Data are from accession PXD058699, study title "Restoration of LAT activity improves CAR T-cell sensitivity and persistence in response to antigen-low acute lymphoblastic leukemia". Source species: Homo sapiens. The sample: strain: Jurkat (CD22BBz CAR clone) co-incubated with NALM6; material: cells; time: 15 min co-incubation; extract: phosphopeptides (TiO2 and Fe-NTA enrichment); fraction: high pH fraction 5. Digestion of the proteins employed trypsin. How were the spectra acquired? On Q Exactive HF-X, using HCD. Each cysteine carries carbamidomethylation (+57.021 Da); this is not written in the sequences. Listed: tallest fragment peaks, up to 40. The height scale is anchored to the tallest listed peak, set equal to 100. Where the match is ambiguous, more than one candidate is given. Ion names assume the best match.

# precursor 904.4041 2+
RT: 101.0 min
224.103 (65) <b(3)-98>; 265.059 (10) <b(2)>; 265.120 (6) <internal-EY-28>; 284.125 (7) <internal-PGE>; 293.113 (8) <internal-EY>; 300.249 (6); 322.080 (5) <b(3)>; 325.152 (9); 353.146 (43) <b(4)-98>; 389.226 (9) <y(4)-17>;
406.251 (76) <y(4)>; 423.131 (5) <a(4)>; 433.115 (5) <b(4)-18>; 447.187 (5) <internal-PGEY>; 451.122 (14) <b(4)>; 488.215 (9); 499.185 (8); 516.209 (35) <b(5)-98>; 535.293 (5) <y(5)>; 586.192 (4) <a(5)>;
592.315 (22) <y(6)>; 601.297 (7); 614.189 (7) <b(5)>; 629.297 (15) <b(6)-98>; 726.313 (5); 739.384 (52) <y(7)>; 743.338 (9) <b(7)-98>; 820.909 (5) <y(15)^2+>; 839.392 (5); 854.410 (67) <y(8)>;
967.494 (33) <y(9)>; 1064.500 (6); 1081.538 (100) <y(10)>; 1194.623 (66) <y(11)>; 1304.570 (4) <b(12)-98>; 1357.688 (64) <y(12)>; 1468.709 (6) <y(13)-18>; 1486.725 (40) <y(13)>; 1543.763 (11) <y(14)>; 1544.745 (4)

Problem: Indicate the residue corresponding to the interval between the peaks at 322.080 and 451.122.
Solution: Peak-to-peak difference 129.042; matches glutamate (E), residue mass 129.043.

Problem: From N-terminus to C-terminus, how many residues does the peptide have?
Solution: It has 16 residues.

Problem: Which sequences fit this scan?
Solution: S[+79.9663]PGEYINIDFGEPGAR[+6.0201]
Chance of being right: 99%

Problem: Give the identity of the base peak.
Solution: At m/z 1081.538 the ion is y(10), which denotes the last 10 residues (NIDFGEPGAR), charge 1+.

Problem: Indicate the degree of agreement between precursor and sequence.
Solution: Calculated m/z: 904.4033; error: +0.8 ppm.

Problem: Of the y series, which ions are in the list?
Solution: y4, y5, y6, y7, y8, y9, y10, y11, y12, y13, y14 and y15.